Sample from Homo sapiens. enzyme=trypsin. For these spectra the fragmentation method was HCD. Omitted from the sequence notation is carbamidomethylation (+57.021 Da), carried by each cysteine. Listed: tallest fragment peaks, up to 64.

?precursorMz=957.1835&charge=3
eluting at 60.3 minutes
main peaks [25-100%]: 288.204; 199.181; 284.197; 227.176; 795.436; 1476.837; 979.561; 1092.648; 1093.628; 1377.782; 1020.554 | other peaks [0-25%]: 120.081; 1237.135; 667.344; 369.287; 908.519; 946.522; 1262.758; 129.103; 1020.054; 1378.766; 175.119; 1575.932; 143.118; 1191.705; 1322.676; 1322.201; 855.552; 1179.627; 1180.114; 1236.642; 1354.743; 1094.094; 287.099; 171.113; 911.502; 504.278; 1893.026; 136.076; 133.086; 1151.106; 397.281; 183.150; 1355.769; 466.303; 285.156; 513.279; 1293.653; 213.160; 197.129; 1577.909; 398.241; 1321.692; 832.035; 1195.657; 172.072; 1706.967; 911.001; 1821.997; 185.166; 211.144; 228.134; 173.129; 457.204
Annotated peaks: 120.081 (immonium F); 136.076 (immonium Y); 143.118 (int. IG-CO); 171.113 (int. IG); 175.119 (y(1)); 185.166 (int. VL-CO); 199.181 (a(2)); 213.160 (int. VL); 227.176 (b(2)); 284.197 (b(3)); 288.204 (y(2)); 369.287 (a(4)); 397.281 (b(4)); 504.278 (y(4)); 667.344 (y(5)); 795.436 (y(6)); 908.519 (y(7)); 911.001 (y(16)^2); 911.502 (y(16)^2 iso1); 946.522 (y(17)^2); 979.561 (y(8)); 1020.054 (y(18)^2); 1020.554 (y(18)^2 iso1); 1092.648 (y(9)); 1151.106 (y(20)^2); 1179.627 (y(21)^2); 1191.705 (y(10)); 1237.135 (y(22)^2); 1262.758 (y(11)); 1293.653 (y(23)^2); 1377.782 (y(12)); 1476.837 (y(13)); 1575.932 (y(14)); 1706.967 (y(15))
Sequence: IIGIN(deam)GDFFANMVVDAVLAIKYTDIR (55%) / IIGINGDFFANMVVDAVLAIKYTDIR isolated at M+1 (40%)
The extra dalton could be deamidation or an isotope peak.
Protein: T-complex protein 1 subunit alpha (TCP1, P17987)
Position in protein: 160-185
Organism: Homo sapiens
Precursor neutral mass: 2868.529 Da